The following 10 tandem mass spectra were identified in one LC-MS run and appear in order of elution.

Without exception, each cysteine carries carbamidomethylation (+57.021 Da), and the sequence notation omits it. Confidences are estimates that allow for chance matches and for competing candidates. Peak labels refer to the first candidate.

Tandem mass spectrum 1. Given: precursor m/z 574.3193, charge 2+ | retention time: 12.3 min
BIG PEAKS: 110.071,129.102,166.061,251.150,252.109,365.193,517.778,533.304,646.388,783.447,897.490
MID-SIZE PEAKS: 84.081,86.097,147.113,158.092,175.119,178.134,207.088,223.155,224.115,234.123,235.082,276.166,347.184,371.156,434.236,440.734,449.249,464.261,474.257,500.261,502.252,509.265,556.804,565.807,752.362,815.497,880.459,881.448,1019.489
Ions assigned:
  897.490 y8+
  251.150 b2+
  783.447 y7+
  110.071 imm H
  646.388 y6+
  533.304 y5+
  517.778 y9++
  252.109 int HN
  365.193 b3+
  223.155 a2+
  434.236 y4+
  880.459 y8-NH3+
  509.265 y9-NH3++
  449.249 y8++
  175.119 y1+
  86.097 imm L/I
  502.252 b4+
  440.734 y8-NH3++
  474.257 a4+
  224.115 int HN-CO
  464.261 int NHLV
  347.184 b3-H2O+
  565.807 prec-NH3++
  158.092 y1-NH3+
Likeliest peptide: IHNHLVTTGR, very high, 99%
Elemental formula: C49H82N18O14
Neutral mass: 1146.624 Da
Order taken from the database: T7-G9

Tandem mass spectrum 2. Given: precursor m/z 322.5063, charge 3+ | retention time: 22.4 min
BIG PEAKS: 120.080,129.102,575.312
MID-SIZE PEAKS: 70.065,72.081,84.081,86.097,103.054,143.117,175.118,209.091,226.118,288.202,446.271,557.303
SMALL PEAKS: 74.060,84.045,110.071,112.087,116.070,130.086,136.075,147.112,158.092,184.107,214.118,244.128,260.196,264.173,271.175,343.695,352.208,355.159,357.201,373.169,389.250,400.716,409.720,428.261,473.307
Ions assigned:
  120.080 imm F
  575.312 y5+
  84.081 imm K-NH3
  446.271 y4+
  175.118 y1+
  86.097 imm L/I
  557.303 y5-H2O+
  288.202 y2+
  84.045 imm E-H2O
  158.092 y1-NH3+
  244.128 int DK
  409.720 y7++
  352.208 y6++
  400.716 y7-H2O++
  74.060 imm T
  389.250 y3+
  343.695 y6-NH3++
  373.169 int DKE
  112.087 imm R-NH3
  428.261 y4-H2O+
  271.175 y2-NH3+
  355.159 int DKE-H2O
Likeliest peptide: FDKEGTLR, very high, 99%
Elemental formula: C42H68N12O14
Neutral mass: 964.497 Da
Order taken from the database: none

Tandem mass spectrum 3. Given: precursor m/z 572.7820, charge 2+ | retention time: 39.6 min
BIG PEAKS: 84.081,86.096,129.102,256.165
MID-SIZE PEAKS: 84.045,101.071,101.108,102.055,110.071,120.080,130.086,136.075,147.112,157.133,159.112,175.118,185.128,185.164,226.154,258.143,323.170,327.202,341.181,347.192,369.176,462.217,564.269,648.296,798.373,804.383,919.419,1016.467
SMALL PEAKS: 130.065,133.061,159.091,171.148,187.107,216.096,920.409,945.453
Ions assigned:
  84.081 imm K-NH3
  129.102 y1-H2O+
  147.112 y1+
  1016.467 y9+
  130.086 y1-NH3+
  102.055 imm E
  804.383 y7+
  347.192 y3+
  919.419 y8+
  84.045 imm E-H2O
  226.154 b2+
  462.217 y4+
  258.143 y2-H2O+
  648.296 y5+
  323.170 b3-H2O+
  341.181 b3+
  798.373 b7+
  564.269 prec-NH3++
  369.176 int PDGV
  101.108 a1+
  159.091 imm W
Likeliest peptide: KPDGVWDAEK, high, 90%
Elemental formula: C51H77N13O17
Neutral mass: 1143.549 Da
Order taken from the database: G4-V5, A8-E9

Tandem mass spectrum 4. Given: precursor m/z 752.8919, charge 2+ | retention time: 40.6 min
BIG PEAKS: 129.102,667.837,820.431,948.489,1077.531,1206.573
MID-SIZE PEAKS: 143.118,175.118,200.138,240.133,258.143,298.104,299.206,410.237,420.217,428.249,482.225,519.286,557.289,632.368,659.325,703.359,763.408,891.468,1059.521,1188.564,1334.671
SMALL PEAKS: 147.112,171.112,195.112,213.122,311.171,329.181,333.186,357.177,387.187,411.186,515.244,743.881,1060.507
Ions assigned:
  1206.573 y12+
  1077.531 y11+
  948.489 y10+
  820.431 y8+
  667.837 y13++
  428.249 b4+
  200.138 int AK
  891.468 y9+
  519.286 y5+
  1188.564 y12-H2O+
  632.368 y6+
  420.217 y4+
  763.408 y7+
  410.237 b4-H2O+
  703.359 y14++
  240.133 int KE-H2O
  1334.671 y13+
  557.289 b5+
  143.118 a2+
  1059.521 y11-H2O+
  299.206 b3+
  175.118 y1+
  258.143 int KE
  659.325 y13-NH3++
  171.112 b2+
  1060.507 y11-NH3+
  329.181 int AKE
  387.187 int KEE
  333.186 y3+
  311.171 int AKE-H2O
  743.881 prec-H2O++
Likeliest peptide: VAKEEGAGMIVSGTR, very high, 99%
Elemental formula: C62H109N19O22S
Neutral mass: 1503.769 Da
Order taken from the database: G13-T14

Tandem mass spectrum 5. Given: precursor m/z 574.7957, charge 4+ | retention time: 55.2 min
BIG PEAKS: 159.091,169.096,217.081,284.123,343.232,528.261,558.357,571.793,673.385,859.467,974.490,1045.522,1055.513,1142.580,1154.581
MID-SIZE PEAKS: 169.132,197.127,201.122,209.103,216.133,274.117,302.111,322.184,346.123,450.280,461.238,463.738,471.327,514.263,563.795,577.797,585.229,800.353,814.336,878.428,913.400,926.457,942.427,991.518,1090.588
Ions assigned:
  343.232 y3+
  284.123 int PAD
  571.793 y10++
  1055.513 b9+
  673.385 y6+
  528.261 b9++
  159.091 imm W
  1142.580 y10+
  558.357 y5+
  974.490 y8+
  859.467 y7+
  1045.522 y9+
  1154.581 b10+
  169.096 int PA
  217.081 int SE
  585.229 int PADWD
  577.797 b10++
  1090.588 b10-CH4SO+
  169.132 int VP-CO
  209.103 int AH
  216.133 int SK
  346.123 int SEE
  991.518 b9-CH4SO+
  197.127 int VP
  274.117 int DW-CO
  463.738 b8++
  514.263 y9-H2O++
  302.111 int DW
  471.327 y4+
  322.184 int AHL
  450.280 b4+
Likeliest peptide: LKAHLM[Oxidation]SEEVPADWDSKPVK, very high, 99%
Elemental formula: C102H162N26O32S
Neutral mass: 2295.154 Da
Order taken from the database: L1-H4, L5-E8, P18-K20

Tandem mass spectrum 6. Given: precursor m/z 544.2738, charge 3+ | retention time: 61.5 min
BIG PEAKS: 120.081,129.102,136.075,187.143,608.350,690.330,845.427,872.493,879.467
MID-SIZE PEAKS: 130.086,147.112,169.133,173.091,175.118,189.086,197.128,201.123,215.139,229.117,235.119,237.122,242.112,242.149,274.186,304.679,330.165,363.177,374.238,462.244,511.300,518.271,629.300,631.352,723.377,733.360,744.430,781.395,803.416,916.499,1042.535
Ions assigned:
  608.350 y5+
  136.075 imm Y
  879.467 y8+
  129.102 y1-H2O+
  723.377 y6+
  511.300 y4+
  147.112 y1+
  242.112 b3-H2O+
  304.679 y5++
  363.177 int PHQ
  130.086 y1-NH3+
  1042.535 y9+
  374.238 y3+
  462.244 int PHQV
  330.165 int TLD
Likeliest peptide: ASTLDTYGVDPHQVK, very high, 99%
Elemental formula: C71H111N19O25
Neutral mass: 1629.800 Da
Order taken from the database: A1-T6, G8-V9, Q13-V14

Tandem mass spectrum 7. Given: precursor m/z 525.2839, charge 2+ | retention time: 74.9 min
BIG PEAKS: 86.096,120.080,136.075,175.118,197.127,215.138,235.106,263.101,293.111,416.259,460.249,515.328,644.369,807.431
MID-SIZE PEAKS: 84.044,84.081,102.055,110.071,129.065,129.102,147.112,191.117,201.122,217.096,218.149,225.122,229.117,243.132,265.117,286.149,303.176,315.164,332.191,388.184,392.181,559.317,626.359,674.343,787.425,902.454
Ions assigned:
  136.075 imm Y
  215.138 a2+
  86.096 imm L/I
  807.431 y6+
  515.328 y4+
  644.369 y5+
  416.259 y3+
  175.118 y1+
  293.111 int YE
  265.117 int YE-CO
  84.044 imm E-H2O
  102.055 a1+
  286.149 y2-NH3+
  303.176 y2+
  243.132 b2+
  626.359 y5-H2O+
  201.122 int EV-CO
  388.184 b3-H2O+
  229.117 int EV
  392.181 int YEV
  225.122 b2-H2O+
Likeliest peptide: EIYEVLQR, very high, 99%
Elemental formula: C47H76N12O15
Neutral mass: 1048.553 Da
Order taken from the database: E1-I2
Likely co-fragmented peptide: FDLDVGANAK/2 at m/z 525.27, with y1+ 147.112, y2+ 218.149, b2+ 263.101, y3+ 332.191, y5+ 460.249, y6+ 559.317, y7+ 674.343, y8+ 787.425, y9+ 902.454

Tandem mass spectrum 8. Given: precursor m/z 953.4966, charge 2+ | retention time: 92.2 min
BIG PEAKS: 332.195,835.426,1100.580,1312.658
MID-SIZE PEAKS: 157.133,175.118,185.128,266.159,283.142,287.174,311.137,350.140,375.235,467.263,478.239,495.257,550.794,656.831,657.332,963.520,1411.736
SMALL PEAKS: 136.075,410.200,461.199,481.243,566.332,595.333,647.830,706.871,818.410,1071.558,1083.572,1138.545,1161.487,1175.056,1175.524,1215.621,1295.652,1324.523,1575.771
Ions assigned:
  1312.658 y11+
  835.426 y7+
  332.195 b3+
  1100.580 y9+
  375.235 y3+
  185.128 b2+
  657.332 y11++ iso1
  283.142 int FY-CO
  467.263 a4+
  963.520 y8+
  311.137 int FY
  478.239 int PDHK
  266.159 int HK
  495.257 b4+
  656.831 y11++
  550.794 y9++
  175.118 y1+
  157.133 a2+
  1411.736 y12+
  136.075 imm Y
  1071.558 b9+
  461.199 int PTFD
  647.830 y11-H2O++
Likeliest peptide: ALFYVPDHKPTFDLSR, very high, 99%
Elemental formula: C90H132N22O24
Neutral mass: 1904.979 Da
Order taken from the database: A1-L2, P6-D7, P10-D13, L14-S15

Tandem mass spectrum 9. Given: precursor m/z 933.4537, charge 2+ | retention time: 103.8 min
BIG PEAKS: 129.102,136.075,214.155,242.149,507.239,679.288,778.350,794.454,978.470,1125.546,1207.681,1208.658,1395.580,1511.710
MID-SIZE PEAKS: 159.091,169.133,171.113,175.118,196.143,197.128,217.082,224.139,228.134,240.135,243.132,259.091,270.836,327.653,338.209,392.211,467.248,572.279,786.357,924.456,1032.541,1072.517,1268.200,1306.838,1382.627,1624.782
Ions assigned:
  778.350 y8+
  679.288 y7+
  1125.546 y11+
  978.470 y10+
  214.155 a2+
  507.239 y5+
  129.102 y1-H2O+
  242.149 b2+
  1511.710 y14+
  243.132 int LE
  1624.782 y15+
  259.091 int EE
  924.456 prec-H2O++
  224.139 b2-H2O+
  392.211 y4+
  1382.627 y13+
  467.248 b4-NH3+
  338.209 b3-NH3+
Likeliest peptide: QILEEQFSIVGDDGTSK, high, 90%
Elemental formula: C80H128N20O31
Neutral mass: 1864.893 Da
Order taken from the database: Q1-I2, E5-Q6, S8-I9, G11-D12, G14-K17

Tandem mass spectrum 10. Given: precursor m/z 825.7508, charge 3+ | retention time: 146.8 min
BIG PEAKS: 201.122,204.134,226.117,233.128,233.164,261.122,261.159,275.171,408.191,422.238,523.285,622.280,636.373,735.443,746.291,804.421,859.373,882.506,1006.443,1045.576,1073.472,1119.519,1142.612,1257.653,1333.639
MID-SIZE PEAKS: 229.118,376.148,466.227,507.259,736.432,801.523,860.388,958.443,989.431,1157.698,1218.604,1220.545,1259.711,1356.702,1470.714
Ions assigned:
  233.164 a2+
  882.506 y8+
  1142.612 y10+
  636.373 y6+
  523.285 y5+
  735.443 y7+
  1006.443 b9+
  233.128 int PY-CO
  422.238 y4+
  1119.519 b10+
  1257.653 y11+
  408.191 int PYF
  1045.576 y9+
  261.122 int PY
  275.171 y3+
  1333.639 b12+
  204.134 y2+
  261.159 b2+
  376.148 int DPY
  989.431 b9-NH3+
  1218.604 b11+
  507.259 int PYFV
  860.388 b8-NH3+
  1356.702 y12+
Likeliest peptide: LFGSDDNKELVDPYFVLTFAGK, very high, 99%
Elemental formula: C116H171N25O35
Neutral mass: 2474.231 Da
Order taken from the database: L1-F2, G3-E9, G21-K22

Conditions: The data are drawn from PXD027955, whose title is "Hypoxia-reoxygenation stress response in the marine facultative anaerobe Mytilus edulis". Species: Mytilus edulis. Experimental condition: material: digestive gland mitochondria; extract: phosphoprotein enrichment; treatment: normoxic control. Proteins were subjected to digestion with trypsin. Instrument: Q Exactive.